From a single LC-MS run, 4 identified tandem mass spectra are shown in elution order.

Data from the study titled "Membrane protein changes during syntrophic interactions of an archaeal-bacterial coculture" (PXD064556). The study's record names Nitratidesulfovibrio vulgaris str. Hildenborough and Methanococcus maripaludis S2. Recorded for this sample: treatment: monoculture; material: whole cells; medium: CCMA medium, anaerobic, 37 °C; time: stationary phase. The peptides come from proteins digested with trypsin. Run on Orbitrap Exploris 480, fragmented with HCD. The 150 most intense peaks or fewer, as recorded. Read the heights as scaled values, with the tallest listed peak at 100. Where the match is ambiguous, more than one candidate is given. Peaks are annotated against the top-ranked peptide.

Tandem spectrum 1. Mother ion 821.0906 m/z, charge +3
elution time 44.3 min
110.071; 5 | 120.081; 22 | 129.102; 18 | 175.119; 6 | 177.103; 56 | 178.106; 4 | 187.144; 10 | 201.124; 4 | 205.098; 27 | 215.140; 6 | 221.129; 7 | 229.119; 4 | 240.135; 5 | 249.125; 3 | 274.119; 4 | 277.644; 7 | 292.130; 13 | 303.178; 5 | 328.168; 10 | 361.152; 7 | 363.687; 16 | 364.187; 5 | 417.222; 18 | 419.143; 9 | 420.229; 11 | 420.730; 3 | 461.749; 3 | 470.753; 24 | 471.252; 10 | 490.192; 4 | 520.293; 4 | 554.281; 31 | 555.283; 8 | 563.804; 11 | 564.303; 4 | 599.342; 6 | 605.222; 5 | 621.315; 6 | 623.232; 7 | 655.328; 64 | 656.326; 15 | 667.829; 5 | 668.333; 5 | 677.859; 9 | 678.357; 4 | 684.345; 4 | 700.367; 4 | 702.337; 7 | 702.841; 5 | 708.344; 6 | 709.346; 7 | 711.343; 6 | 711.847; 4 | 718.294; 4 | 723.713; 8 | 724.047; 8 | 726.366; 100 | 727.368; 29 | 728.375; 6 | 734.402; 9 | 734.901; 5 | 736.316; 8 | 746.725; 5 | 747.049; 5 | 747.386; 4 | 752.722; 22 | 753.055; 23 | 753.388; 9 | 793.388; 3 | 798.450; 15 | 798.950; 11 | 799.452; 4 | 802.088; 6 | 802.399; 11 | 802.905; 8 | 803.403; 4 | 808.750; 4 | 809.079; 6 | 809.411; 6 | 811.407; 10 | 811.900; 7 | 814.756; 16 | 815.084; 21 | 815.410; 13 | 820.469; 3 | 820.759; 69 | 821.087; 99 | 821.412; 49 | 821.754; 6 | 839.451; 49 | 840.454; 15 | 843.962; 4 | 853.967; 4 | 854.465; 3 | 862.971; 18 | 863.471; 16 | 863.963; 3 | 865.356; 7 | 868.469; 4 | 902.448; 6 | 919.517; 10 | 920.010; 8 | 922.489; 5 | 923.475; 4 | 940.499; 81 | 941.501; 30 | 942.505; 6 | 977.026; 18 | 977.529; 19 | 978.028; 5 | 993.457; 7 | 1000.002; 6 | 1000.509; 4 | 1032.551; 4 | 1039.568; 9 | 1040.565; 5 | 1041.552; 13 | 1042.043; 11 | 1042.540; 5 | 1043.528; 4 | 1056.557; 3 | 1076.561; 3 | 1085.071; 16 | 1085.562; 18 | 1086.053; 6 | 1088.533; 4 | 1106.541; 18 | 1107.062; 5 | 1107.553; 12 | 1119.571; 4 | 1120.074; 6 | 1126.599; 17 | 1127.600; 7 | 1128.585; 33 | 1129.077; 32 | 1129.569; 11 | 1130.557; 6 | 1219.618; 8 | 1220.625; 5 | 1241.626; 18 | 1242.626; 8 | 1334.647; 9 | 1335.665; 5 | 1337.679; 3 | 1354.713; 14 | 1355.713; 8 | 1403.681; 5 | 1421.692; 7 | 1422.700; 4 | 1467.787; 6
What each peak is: 175.119 y1, 303.178 y2, 417.222 y3, 554.281 y4, 277.644 y4 2+, 655.328 y5, 328.168 y5 2+, 726.366 y6, 363.687 y6 2+, 839.451 y7, 420.229 y7 2+, 940.499 y8, 470.753 y8 2+, 1039.568 y9, 1126.599 y10, 563.804 y10 2+, 1241.626 y11, 621.315 y11 2+, 1354.713 y12, 677.859 y12 2+, 1467.787 y13, 734.402 y13 2+, 798.450 y14 2+, 862.971 y15 2+, 919.517 y16 2+, 977.026 y17 2+, 1041.552 y18 2+, 1085.071 y19 2+, 723.713 y19 3+, 1128.585 y20 2+, 752.722 y20 3+, 205.098 b2, 292.130 b3, 623.232 b6, 736.316 b7, 865.356 b8, 993.457 b9, 1106.541 b10, 1219.618 b11, 1334.647 b12, 667.829 b12 2+, 1421.692 b13, 711.343 b13 2+, 811.407 b15 2+, 709.346 y6-NH3, 922.489 y8-H2O, 923.475 y8-NH3, 461.749 y8-H2O 2+, 1337.679 y12-NH3, 853.967 y15-H2O 2+, 1032.551 y18-H2O 2+, 1076.561 y19-NH3 2+, 1119.571 y20-H2O 2+, 274.119 b3-H2O, 361.152 b4-H2O, 490.192 b5-H2O, 605.222 b6-H2O, 1088.533 b10-H2O, 1403.681 b13-H2O, 702.337 b13-H2O 2+, 802.399 b15-H2O 2+, 177.103 a2, 814.756 parent-H2O 3+, 820.759 parent 3+, 187.144 TI-CO internal, 201.124 VT internal, 215.140 TI internal, 229.119 DI internal, 419.143 SSED internal, 110.071 imm H, 120.081 imm F, 178.106 a2 M+1, 364.187 y6 2+ M+1, 420.730 y7 2+ M+1, 471.252 y8 2+ M+1, 555.283 y4 M+1, 564.303 y10 2+ M+1, 656.326 y5 M+1, 668.333 b12 2+ M+1, 678.357 y12 2+ M+1, 702.841 b13-H2O 2+ M+1, 711.847 b13 2+ M+1, 724.047 y19 3+ M+1, 727.368 y6 M+1, 728.375 y6 M+2, 734.901 y13 2+ M+1, 753.055 y20 3+ M+1, 753.388 y20 3+ M+2, 798.950 y14 2+ M+1, 799.452 y14 2+ M+2, 802.905 b15-H2O 2+ M+1, 803.403 b15-H2O 2+ M+2, 815.084 parent-H2O 3+ M+1, 821.087 parent 3+ M+1, 840.454 y7 M+1, 854.465 y15-H2O 2+ M+1, 863.471 y15 2+ M+1, 920.010 y16 2+ M+1, 941.501 y8 M+1, 942.505 y8 M+2, 977.529 y17 2+ M+1, 978.028 y17 2+ M+2, 1040.565 y9 M+1, 1107.553 b10 M+1, 1120.074 y20-H2O 2+ M+1, 1127.600 y10 M+1, 1220.625 b11 M+1, 1242.626 y11 M+1, 1355.713 y12 M+1, 1422.700 b13 M+1
Leading candidate: GFSSEDIEKILDSVTIATHNQR with an M+1 precursor
Probability: 99%
Bonds covered: 20 of 21
Species: Methanococcus maripaludis
Residues the ladder does not order: G1-F2

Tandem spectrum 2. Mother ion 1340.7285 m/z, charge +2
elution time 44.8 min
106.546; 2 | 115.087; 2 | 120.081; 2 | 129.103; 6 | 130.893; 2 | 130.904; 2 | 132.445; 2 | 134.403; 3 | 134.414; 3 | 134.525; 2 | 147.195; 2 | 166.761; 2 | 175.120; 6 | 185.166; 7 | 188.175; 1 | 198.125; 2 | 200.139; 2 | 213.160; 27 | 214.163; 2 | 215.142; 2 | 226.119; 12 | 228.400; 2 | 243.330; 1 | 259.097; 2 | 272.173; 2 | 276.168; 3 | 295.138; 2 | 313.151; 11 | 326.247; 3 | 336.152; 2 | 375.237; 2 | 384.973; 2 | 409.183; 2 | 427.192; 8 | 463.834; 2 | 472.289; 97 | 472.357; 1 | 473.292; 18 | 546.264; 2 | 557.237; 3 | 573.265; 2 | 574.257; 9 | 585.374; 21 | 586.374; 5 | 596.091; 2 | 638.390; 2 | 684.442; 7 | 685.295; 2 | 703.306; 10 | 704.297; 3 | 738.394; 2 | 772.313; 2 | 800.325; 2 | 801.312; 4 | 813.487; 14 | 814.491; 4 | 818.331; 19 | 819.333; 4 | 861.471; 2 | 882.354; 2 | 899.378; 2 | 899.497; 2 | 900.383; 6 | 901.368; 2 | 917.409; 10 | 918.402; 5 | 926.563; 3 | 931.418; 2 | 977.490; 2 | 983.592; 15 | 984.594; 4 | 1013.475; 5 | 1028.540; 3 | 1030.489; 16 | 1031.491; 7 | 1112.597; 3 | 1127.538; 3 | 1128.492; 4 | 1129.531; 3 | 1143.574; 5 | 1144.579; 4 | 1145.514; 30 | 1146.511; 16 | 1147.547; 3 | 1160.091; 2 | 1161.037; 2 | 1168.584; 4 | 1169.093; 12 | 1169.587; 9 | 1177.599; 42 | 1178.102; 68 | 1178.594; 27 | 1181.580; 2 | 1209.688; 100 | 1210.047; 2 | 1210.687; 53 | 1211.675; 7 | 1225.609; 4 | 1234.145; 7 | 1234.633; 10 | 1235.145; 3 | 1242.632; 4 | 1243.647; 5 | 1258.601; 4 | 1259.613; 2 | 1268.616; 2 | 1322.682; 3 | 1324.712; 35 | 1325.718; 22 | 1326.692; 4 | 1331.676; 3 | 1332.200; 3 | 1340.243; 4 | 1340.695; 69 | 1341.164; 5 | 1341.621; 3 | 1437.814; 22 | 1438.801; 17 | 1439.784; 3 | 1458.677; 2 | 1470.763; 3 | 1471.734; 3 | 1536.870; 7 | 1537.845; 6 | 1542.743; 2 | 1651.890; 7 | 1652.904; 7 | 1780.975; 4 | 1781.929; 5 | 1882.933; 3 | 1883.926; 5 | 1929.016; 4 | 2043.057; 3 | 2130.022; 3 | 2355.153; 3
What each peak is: 175.120 y1, 276.168 y2, 375.237 y3, 472.289 y4, 585.374 y5, 684.442 y6, 813.487 y7, 926.563 y8, 983.592 y9, 1209.688 y11, 1324.712 y12, 1437.814 y13, 1536.870 y14, 1651.890 y15, 1177.599 y21 2+, 1234.145 y22 2+, 213.160 b2, 326.247 b3, 638.390 b6, 899.497 b8, 1028.540 b9, 1143.574 b10, 1242.632 b11, 1470.763 b13, 1168.584 y21-H2O 2+, 1169.093 y21-NH3 2+, 1225.609 b11-NH3, 185.166 a2, 198.125 PQ-CO internal, 226.119 PQ internal, 313.151 PQS internal, 427.192 PQSN internal, 703.306 PQSNFE internal, 120.081 imm F, 214.163 b2 M+1, 473.292 y4 M+1, 586.374 y5 M+1, 814.491 y7 M+1, 984.594 y9 M+1, 1144.579 b10 M+1, 1169.587 y21-NH3 2+ M+1, 1178.102 y21 2+ M+1, 1178.594 y21 2+ M+2, 1210.687 y11 M+1, 1325.718 y12 M+1, 1652.904 y15 M+1
Leading candidate: VIIPQSNFEDVIDPEGIEVIPVTR with an M+1 precursor
Probability: 99%
Bonds covered: 18 of 23
Species: Methanococcus maripaludis
Residues the ladder does not order: V1-I2, P4-S6, N7-F8, P14-E15

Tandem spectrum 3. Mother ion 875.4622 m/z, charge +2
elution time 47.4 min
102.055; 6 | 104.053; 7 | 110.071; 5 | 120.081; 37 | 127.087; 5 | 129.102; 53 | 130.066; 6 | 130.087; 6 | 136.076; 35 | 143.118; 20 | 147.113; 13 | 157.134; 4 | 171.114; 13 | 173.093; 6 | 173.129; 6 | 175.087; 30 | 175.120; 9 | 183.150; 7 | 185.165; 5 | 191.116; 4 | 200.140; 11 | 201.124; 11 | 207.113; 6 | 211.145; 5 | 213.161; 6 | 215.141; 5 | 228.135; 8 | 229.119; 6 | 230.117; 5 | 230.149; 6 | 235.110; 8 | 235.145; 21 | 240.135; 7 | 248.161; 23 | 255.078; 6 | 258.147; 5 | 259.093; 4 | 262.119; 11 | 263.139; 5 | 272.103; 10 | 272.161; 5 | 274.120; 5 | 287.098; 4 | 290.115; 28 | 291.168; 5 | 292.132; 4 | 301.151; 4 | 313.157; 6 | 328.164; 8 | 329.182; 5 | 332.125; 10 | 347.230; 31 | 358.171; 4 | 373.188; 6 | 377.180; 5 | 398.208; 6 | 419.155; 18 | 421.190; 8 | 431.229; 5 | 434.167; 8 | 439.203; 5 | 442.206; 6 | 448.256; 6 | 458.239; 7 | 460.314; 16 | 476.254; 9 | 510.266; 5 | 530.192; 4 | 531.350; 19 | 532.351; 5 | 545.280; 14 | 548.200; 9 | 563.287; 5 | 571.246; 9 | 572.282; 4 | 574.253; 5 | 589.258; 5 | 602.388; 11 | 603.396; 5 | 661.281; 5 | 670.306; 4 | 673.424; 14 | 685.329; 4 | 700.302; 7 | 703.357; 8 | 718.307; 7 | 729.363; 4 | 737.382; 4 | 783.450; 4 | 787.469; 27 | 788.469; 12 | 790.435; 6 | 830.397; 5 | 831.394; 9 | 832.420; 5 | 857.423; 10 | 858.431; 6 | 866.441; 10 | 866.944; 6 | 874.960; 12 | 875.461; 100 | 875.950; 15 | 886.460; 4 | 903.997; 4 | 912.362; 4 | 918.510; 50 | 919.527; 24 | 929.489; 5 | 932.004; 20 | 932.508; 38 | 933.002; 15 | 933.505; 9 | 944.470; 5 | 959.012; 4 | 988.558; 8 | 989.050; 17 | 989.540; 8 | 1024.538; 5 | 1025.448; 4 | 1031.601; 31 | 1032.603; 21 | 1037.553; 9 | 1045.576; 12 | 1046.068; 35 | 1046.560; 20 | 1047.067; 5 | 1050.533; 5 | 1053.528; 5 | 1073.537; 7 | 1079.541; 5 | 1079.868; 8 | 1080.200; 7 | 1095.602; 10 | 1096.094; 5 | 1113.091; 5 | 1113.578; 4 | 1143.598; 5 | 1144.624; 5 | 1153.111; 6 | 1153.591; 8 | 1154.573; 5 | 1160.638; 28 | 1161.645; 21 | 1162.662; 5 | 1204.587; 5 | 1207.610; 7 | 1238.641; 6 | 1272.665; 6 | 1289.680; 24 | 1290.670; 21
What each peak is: 147.113 y1, 248.161 y2, 347.230 y3, 460.314 y4, 531.350 y5, 602.388 y6, 673.424 y7, 787.469 y8, 918.510 y9, 1031.601 y10, 1160.638 y11, 1289.680 y12, 171.114 b2, 258.147 b3, 589.258 b5, 718.307 b6, 831.394 b7, 129.102 y1-H2O, 130.087 y1-NH3, 1272.665 y12-NH3, 737.382 y13-H2O 2+, 240.135 b3-H2O, 442.206 b4-H2O, 700.302 b6-H2O, 143.118 a2, 230.149 a3, 866.441 parent-NH3 2+, 328.164 NAAA internal, 419.155 SW[Oxidation]E internal, 548.200 SW[Oxidation]EE internal, 574.253 W[Oxidation]EEL internal, 102.055 imm E, 104.053 imm M, 532.351 y5 M+1, 603.396 y6 M+1, 788.469 y8 M+1, 866.944 parent-NH3 2+ M+1, 1032.603 y10 M+1, 1161.645 y11 M+1
Leading candidate: GISW[Oxidation]EELMNAAAIVTK with an M+1 precursor
Probability: 90%
Bonds covered: 14 of 15
Species: Methanococcus maripaludis
Residues the ladder does not order: G1-I2

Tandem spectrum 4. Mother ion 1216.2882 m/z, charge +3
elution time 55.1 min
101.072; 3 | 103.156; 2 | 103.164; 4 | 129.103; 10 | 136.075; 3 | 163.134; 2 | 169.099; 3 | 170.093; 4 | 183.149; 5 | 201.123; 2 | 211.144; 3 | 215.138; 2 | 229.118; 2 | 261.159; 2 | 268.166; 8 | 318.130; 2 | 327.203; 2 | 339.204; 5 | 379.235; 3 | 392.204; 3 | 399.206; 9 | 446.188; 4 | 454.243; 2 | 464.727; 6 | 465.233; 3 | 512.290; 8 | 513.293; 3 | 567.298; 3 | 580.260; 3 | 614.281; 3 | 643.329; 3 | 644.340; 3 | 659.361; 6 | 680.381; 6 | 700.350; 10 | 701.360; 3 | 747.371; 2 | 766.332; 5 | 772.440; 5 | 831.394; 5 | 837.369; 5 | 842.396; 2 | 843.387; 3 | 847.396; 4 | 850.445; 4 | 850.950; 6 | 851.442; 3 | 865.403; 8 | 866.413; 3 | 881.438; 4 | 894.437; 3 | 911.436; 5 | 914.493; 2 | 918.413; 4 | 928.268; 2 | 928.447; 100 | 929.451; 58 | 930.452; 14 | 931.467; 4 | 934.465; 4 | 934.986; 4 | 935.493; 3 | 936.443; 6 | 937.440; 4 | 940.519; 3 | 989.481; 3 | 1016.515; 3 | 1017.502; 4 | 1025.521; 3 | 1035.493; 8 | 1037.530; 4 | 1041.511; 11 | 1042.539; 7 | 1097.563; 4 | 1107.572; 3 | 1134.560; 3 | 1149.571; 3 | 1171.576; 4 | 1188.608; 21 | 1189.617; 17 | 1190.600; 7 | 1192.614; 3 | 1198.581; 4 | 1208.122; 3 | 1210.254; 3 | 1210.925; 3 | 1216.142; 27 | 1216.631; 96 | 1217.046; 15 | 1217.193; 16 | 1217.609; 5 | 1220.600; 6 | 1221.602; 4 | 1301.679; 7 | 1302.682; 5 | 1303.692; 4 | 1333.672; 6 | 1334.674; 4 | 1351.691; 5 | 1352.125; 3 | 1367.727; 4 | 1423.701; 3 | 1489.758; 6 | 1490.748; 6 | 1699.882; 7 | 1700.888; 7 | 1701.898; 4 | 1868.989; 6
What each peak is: 643.329 y5, 700.350 y6, 831.394 y7, 928.447 y8, 464.727 y8 2+, 1041.511 y9, 1188.608 y10, 1301.679 y11, 1489.758 y13, 1699.882 y15, 850.445 y15 2+, 201.123 b2, 580.260 b5, 766.332 b7, 865.403 b8, 936.443 b9, 1035.493 b10, 1220.600 b12, 1333.672 b13, 911.436 y8-NH3, 1171.576 y10-NH3, 1097.563 y20-H2O 2+, 847.396 b8-H2O, 918.413 b9-H2O, 1017.502 b10-H2O, 1210.254 parent-NH3 3+, 183.149 PL-CO internal, 211.144 PL internal, 215.138 IT internal, 229.118 EV internal, 261.159 IF internal, 268.166 PLG internal, 318.130 TSE internal, 339.204 APLG internal, 379.235 PAPL internal, 399.206 PLGM internal, 446.188 TTDQ internal, 512.290 PLGMI internal, 567.298 PAPLGM internal, 659.361 PLGMIF internal, 101.072 imm Q, 136.075 imm Y, 465.233 y8 2+ M+1, 513.293 PLGMI internal M+1, 850.950 y15 2+ M+1, 866.413 b8 M+1, 929.451 y8 M+1, 930.452 y8 M+2, 937.440 b9 M+1, 1189.617 y10 M+1, 1221.602 b12 M+1, 1302.682 y11 M+1, 1303.692 y11 M+2, 1334.674 b13 M+1, 1700.888 y15 M+1, 1701.898 y15 M+2
Leading candidate: VTSEYGEVAVNAITTDQPAPLGMIFIPMGPWANR with an M+1 precursor
Probability: 98%
Bonds covered: 17 of 33
Species: Methanococcus maripaludis
Residues the ladder does not order: V1-T2, S3-Y5, G6-E7, N11-A12, T14-A19, P20-L21, G22-M23, P30-R34